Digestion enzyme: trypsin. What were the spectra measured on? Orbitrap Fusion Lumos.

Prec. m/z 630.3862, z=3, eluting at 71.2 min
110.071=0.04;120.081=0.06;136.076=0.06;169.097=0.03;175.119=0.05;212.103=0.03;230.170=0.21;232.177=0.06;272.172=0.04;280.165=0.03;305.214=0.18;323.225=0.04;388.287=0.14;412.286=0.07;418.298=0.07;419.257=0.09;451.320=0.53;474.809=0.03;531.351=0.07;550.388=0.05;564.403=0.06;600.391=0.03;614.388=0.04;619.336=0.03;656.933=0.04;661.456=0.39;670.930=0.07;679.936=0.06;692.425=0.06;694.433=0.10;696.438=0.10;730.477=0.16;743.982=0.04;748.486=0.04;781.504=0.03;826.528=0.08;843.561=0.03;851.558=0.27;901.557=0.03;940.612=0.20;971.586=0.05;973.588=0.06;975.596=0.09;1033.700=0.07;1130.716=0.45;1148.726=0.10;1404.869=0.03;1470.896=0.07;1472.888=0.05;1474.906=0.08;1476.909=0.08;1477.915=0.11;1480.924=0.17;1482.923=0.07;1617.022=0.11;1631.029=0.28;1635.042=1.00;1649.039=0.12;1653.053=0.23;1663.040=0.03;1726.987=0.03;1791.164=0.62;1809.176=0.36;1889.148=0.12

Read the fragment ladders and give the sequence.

In neutral form, the 3+ precursor at m/z 630.3862 has a mass of 1888.137 Da.

y series, C-terminal residue first, counted from water plus a proton (19.018):
y1 451.320: +432.302 = K(+304.21)
y2 564.403: +113.083 = L/I
y3 661.456: +97.053 = P
y? 1470.896: +809.440 = residues not identified by this step
MH+ exceeds the last y ion by 418.25, corresponding to N with the terminal +304.21

b series, read from the N-terminus, starting from a proton (1.007):
b1 419.257: +418.250 = N with the terminal +304.21
b2 851.558: +432.301 = K(+304.21)

Between the cleavages of b 851.558 and y 661.456, by the precursor mass: 377.14 = residues not identified by this step

The steps fix [+304.2071]-NK[+304.2071][gap 377.14]PLK[+304.2071], where a mass stands for residues that they leave open. I and L are not distinguished.

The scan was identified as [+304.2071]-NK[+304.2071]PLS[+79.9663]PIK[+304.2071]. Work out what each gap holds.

Gap 377.14 -> PLS[+79.9663] (377.135)
Whole peptide: calculated 1888.137 Da, measured 1888.137.

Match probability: 99%
Ion assignments: 451.32 (y1+); 564.40 (y2+); 661.46 (y3+); 1470.90 (y7+); 419.26 (b1+); 851.56 (b2+); 474.81 (b3++); 531.35 (b4++); 730.48 (y4-H3PO4+); 843.56 (y5-H3PO4+); 940.61 (y6-H3PO4+); 1130.72 (b5-H3PO4+); 614.39 (b6-H3PO4++); 670.93 (b7-H3PO4++); 1889.15 (prec+); 305.21 (tag ion)